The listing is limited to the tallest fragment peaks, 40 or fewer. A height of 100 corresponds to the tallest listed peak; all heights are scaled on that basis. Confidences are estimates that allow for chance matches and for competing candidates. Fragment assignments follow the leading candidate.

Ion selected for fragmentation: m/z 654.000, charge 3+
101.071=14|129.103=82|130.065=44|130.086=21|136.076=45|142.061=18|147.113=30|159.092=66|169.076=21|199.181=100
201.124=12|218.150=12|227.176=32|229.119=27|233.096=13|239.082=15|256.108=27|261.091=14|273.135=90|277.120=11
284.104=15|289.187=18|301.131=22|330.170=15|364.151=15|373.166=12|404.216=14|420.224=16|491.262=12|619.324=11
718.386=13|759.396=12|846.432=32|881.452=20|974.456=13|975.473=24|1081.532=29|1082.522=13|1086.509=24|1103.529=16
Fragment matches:
y1 +K	147.113
y2 +A	218.150
y3 +A	289.187
y4 +D	404.216
y8	759.396
y9 +S	846.432
y10 +E	975.473
y11 +Q	1103.529
b2 +NW	301.131
y1-H2O	129.103
y1-NH3	130.086
y2-NH3	201.124
y11-NH3	1086.509
b2-NH3	284.104
b7-H2O++	420.224
a2	273.135
internal LD	229.119
imm Q	101.071
imm W	159.092
Leading candidate: NWLDTVKQESGGQLDAAK [near certain, 99%]
Molecular formula: C84H134N24O30; Calculated mass: 1958.9698 Da; Intensity explained: 53%; Bond coverage: 9 of 17; Protein: Uncharacterized protein (HMPREF9195_00429, A0AA87NTM1); Observed mass: 1958.978 Da; Residues whose order the peaks leave open: N1-W2, L3-K7, G11-L14
Likely also present: LIAEYVQASWK [z=2] - b2 227.176, y4 491.262, y5 619.324, y6 718.386, y7 881.452, y9 1081.532

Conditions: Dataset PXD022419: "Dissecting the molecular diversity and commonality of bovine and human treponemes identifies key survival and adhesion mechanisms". The sample: material: cell pellet. Protein cleavage by trypsin. These spectra were measured on Q Exactive.